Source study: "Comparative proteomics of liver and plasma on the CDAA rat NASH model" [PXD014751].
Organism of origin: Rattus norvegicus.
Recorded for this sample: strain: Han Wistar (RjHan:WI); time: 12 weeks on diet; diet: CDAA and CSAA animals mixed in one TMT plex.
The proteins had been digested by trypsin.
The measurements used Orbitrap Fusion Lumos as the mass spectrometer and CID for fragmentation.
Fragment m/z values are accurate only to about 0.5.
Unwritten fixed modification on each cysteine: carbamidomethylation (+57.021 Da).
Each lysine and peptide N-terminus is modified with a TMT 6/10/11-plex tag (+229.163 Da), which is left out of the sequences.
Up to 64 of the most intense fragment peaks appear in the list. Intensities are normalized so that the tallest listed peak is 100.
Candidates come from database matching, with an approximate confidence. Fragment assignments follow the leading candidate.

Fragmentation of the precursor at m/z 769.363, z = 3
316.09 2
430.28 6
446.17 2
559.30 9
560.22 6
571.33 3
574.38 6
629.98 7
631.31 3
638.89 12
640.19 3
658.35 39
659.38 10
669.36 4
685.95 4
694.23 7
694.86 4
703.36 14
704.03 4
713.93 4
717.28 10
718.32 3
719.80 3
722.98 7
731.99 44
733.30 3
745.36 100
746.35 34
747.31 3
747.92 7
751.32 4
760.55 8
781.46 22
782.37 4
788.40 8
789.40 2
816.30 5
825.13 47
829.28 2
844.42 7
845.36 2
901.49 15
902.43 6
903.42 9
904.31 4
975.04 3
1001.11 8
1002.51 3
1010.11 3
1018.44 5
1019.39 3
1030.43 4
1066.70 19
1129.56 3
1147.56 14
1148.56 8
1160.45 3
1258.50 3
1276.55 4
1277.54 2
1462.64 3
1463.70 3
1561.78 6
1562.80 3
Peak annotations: 430.28 is b2; 446.17 is y4; 559.30 is b3; 638.89 is b10++; 658.35 is y6; 659.38 is y6 13C; 703.36 is b11++; 717.28 is b5; 718.32 is b5 13C; 731.99 is b12++; 745.36 is y7; 746.35 is y7 13C; 781.46 is b13++; 788.40 is b6; 789.40 is b6 13C; 825.13 is b14++; 844.42 is y8; 845.36 is y8 13C; 901.49 is y9; 902.43 is y9 13C; 903.42 is b7; 904.31 is b7 13C; 1010.11 is b18++; 1018.44 is b8; 1019.39 is b8 13C; 1030.43 is y10; 1066.70 is b19++; 1129.56 is b9-H2O; 1147.56 is b9; 1148.56 is b9 13C; 1258.50 is b10-H2O; 1276.55 is b10; 1277.54 is b10 13C; 1462.64 is b12; 1561.78 is b13; 1562.80 is b13 13C
First choice: SIEGTADDEEEGVSPDSAIR
Match confidence: near certain
Protein: Sister chromatid cohesion protein PDS5 homolog A (Pds5a, A4L9P7)
Taxon: Rattus norvegicus
Neutral mass: 2305.067 Da